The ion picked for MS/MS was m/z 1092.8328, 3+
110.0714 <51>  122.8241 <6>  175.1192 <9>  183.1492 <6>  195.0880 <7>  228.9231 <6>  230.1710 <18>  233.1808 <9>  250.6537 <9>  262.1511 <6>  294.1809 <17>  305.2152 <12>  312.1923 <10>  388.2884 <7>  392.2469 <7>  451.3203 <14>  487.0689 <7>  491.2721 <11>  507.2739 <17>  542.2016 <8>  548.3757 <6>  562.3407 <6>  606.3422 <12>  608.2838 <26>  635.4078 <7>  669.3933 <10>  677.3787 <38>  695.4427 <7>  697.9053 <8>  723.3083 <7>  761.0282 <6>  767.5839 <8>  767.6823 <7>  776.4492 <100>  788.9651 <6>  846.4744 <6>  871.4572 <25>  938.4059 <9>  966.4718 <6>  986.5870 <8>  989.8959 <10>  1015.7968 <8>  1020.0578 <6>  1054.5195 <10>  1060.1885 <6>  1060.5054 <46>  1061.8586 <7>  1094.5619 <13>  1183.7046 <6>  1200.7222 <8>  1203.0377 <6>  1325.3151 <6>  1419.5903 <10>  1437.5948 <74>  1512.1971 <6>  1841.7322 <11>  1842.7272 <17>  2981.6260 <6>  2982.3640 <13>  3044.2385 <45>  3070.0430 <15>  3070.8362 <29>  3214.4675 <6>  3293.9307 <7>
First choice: (+304.21)-SDVAVPLTLHGYS(+79.97)DPGSEESGADC(+57.02)SVSR
Estimated probability: 99%
Modifications: a TMTpro tag on the N-terminus, phosphorylation on S13 and carbamidomethylation on C24
Monoisotopic mass: 3275.4614 Da
Intensity explained: 55%
Cleavages seen: 15 of 27
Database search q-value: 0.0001
Protein: MAP6 domain-containing protein 1 (Map6d1, Q14BB9)
Precursor neutral mass: 3275.477 Da
Order taken from the database: P6-L7, T8-L9, Y12-D14, P15-E19, S20-A22, C24-V26
Labelled peaks: 175.1192 y1 | 262.1511 y2 | 608.2838 y5 | 723.3083 y6 | 938.4059 y9 | 1437.5948 y14 | 392.2469 b1 | 507.2739 b2 | 606.3422 b3 | 677.3787 b4 | 776.4492 b5 | 986.5870 b7 | 1200.7222 b9 | 669.3933 b10 2+ | 697.9053 b11 2+ | 1419.5903 y14-H2O | 1841.7322 y18-H3PO4 | 989.8959 y19-H3PO4 2+ | 871.4572 b14-H3PO4 2+ | 195.0880 internal HG | 294.1809 internal PLT-H2O | 312.1923 internal PLT | 110.0714 immonium H | 305.2152 cleaved tag | 1842.7272 y18-H3PO4 13C

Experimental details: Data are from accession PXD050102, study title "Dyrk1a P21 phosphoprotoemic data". The sample comes from Mus musculus. The sample: material: whole brain; time: postnatal day 21; extract: phosphopeptide immunoaffinity enrichment. The digest was prepared with trypsin. Spectra from Orbitrap Fusion, fragmentation method HCD.